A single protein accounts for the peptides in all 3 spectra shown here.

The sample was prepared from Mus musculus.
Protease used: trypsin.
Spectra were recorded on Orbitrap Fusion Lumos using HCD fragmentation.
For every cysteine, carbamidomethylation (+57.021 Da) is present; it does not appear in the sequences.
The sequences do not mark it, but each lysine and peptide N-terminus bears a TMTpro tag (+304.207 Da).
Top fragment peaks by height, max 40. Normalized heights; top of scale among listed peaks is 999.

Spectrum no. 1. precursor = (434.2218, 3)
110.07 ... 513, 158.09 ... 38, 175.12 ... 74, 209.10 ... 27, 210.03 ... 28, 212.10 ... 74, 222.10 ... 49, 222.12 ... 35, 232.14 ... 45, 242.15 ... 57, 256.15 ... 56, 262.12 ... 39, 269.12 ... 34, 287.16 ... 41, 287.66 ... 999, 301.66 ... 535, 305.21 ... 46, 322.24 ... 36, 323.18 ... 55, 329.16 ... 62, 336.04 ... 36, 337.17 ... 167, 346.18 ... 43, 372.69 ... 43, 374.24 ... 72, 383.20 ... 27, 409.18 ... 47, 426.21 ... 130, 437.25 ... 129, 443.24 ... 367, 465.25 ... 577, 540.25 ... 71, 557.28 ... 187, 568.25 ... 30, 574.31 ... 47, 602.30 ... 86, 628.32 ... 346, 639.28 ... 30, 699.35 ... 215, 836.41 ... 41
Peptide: CHAANPNGR, confident, 99%
Assignments:
* 175.12 = y1
* 232.14 = y2
* 346.18 = y3
* 443.24 = y4
* 222.12 = y4(2+)
* 557.28 = y5
* 628.32 = y6
* 699.35 = y7
* 836.41 = y8
* 465.25 = b1
* 602.30 = b2
* 301.66 = b2(2+)
* 337.17 = b3(2+)
* 372.69 = b4(2+)
* 158.09 = y1-NH3
* 329.16 = y3-NH3
* 426.21 = y4-NH3
* 540.25 = y5-NH3
* 437.25 = a1
* 574.31 = a2
* 209.10 = HA internal
* 212.10 = NP internal
* 269.12 = PNG internal
* 110.07 = imm. H
* 305.21 = intact tag

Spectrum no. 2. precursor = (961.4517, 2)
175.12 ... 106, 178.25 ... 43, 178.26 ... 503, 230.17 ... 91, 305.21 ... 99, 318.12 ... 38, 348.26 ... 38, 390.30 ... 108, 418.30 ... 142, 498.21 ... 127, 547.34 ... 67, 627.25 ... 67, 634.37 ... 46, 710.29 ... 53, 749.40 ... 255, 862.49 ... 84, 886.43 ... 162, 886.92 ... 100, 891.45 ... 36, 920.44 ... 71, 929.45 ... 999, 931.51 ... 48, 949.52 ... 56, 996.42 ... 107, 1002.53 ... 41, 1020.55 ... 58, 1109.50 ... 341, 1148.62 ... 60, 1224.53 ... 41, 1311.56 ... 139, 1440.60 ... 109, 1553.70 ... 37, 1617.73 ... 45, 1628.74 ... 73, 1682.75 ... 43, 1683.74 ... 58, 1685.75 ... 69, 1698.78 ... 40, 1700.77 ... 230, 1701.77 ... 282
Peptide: LESDISAQM[Oxidation]EYCR, confident, 99%
Assignments:
* 175.12 = y1
* 498.21 = y3
* 627.25 = y4
* 418.30 = b1
* 547.34 = b2
* 634.37 = b3
* 749.40 = b4
* 862.49 = b5
* 949.52 = b6
* 1020.55 = b7
* 1148.62 = b8
* 318.12 = y2-NH3
* 710.29 = y5-CH4SO
* 996.42 = y8-CH4SO
* 1109.50 = y9-CH4SO
* 1224.53 = y10-CH4SO
* 1311.56 = y11-CH4SO
* 1440.60 = y12-CH4SO
* 931.51 = b6-H2O
* 1002.53 = b7-H2O
* 390.30 = a1
* 929.45 = parent-CH4SO(2+)
* 305.21 = intact tag

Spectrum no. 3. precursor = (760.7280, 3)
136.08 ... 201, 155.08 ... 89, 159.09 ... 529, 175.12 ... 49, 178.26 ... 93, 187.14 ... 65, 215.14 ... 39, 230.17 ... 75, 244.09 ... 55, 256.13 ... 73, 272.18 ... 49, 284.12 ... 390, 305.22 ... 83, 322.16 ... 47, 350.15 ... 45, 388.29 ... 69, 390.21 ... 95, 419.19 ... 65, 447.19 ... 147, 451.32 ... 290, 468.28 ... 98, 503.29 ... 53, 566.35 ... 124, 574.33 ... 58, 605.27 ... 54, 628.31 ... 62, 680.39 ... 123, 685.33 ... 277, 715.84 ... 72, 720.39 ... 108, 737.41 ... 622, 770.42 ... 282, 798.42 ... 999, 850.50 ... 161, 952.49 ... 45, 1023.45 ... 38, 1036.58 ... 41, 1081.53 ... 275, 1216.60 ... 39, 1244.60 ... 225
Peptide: YCGLPGEYWLGNDK, confident, 99%
Assignments:
* 451.32 = y1
* 566.35 = y2
* 680.39 = y3
* 737.41 = y4
* 850.50 = y5
* 1036.58 = y6
* 468.28 = b1
* 628.31 = b2
* 685.33 = b3
* 798.42 = b4
* 952.49 = b6
* 1081.53 = b7
* 1244.60 = b8
* 720.39 = y4-NH3
* 770.42 = a4
* 1216.60 = a8
* 155.08 = PG internal
* 284.12 = PGE internal
* 322.16 = YW-CO internal
* 350.15 = YW internal
* 447.19 = PGEY internal
* 136.08 = imm. Y
* 159.09 = imm. W
* 305.22 = intact tag

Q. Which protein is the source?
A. Fibrinogen beta chain (Fgb, Q8K0E8).

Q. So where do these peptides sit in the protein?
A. LESDISAQMEYCR (202-214), YCGLPGEYWLGNDK (305-318), CHAANPNGR (427-435).

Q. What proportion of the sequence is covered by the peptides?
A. The coverage comes to 36 of 481 residues, or 7%.